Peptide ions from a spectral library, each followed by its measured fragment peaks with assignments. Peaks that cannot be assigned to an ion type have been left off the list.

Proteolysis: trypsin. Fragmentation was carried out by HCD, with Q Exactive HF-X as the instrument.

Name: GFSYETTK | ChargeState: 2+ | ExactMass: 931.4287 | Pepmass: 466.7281
#ProductMz | Abundance | Ion
102.06 | 7 | imm. E
120.08 | 41 | imm. F
129.10 | 100 | y1-H2O+
136.08 | 7 | imm. Y
147.12 | 6 | y1+
177.11 | 54 | a2+
205.10 | 10 | b2+
349.21 | 8 | y3+
478.26 | 6 | y4+
641.32 | 7 | y5+
728.36 | 32 | y6+
$$$$
Est. probability: 99%

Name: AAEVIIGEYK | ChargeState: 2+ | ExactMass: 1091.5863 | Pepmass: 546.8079
#ProductMz | Abundance | Ion
115.09 | 54 | a2+
129.10 | 92 | y1-H2O+
130.09 | 42 | y1-NH3+
136.08 | 28 | imm. Y
143.08 | 77 | b2+
147.11 | 100 | y1+
272.13 | 62 | b3+
310.18 | 44 | y2+
496.25 | 55 | y4+
609.33 | 63 | y5+
722.42 | 62 | y6+
821.49 | 32 | y7+
$$$$
Est. probability: 99%

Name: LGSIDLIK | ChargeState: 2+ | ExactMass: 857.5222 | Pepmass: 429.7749
#ProductMz | Abundance | Ion
129.10 | 9 | y1-H2O+
130.09 | 8 | y1-NH3+
143.12 | 93 | a2+
147.11 | 16 | y1+
171.12 | 29 | b2+
173.13 | 6 | internal-SI-CO
183.12 | 5 | internal-SI-H2O
201.13 | 5 | internal-SI
242.19 | 37 | y2-H2O+
260.20 | 13 | y2+
316.16 | 12 | internal-SID
373.18 | 9 | internal-GSID
373.29 | 9 | y3+
420.77 | 6 | precursor-H2O++
468.25 | 12 | b5-H2O+
486.26 | 17 | b5+
488.31 | 17 | y4+
581.34 | 6 | b6-H2O+
599.35 | 5 | b6+
601.40 | 8 | y5+
688.43 | 46 | y6+
727.44 | 16 | y7-H2O+
745.46 | 100 | y7+
$$$$
Est. probability: 99%